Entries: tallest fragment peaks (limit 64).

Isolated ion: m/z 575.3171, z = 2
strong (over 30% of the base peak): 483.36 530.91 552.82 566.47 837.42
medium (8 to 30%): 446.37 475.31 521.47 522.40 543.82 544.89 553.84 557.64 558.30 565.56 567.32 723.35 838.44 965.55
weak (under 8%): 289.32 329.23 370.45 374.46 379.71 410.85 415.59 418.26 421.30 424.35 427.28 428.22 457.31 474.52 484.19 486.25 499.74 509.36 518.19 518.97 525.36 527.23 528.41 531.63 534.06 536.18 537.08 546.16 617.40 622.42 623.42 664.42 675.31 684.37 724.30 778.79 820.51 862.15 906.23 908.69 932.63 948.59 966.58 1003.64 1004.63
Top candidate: AIKNTFGEAAK
Confidence: almost certain, 99%
Modified residues: none; Elemental formula: C51H84N14O16; Calculated mass: 1148.6190 Da; Bonds covered: 9 of 10; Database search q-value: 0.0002; Precursor neutral mass: 1148.620 Da; Order taken from the database: A1-I2
Matched peaks: 289.32 -> y3, 418.26 -> y4, 475.31 -> y5, 622.42 -> y6, 723.35 -> y7, 837.42 -> y8, 965.55 -> y9, 483.36 -> y9(2+), 427.28 -> b4, 932.63 -> b9, 1003.64 -> b10, 457.31 -> y5-H2O, 948.59 -> y9-NH3, 530.91 -> y10-H2O(2+), 566.47 -> precursor-H2O(2+), 623.42 -> y6 M+1, 724.30 -> y7 M+1, 838.44 -> y8 M+1, 966.58 -> y9 M+1

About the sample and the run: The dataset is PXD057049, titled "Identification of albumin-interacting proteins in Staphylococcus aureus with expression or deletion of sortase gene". The sample was obtained from Staphylococcus aureus. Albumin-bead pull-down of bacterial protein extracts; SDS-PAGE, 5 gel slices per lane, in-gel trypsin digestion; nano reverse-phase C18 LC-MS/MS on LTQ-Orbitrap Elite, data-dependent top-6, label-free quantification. Sample details: genotype: srtA deletion; treatment: albumin bait; extract: albumin pull-down. Digested with trypsin. Mass spectrometer LTQ Orbitrap Elite, fragmentation CID. Fragment m/z values are accurate only to about 0.5.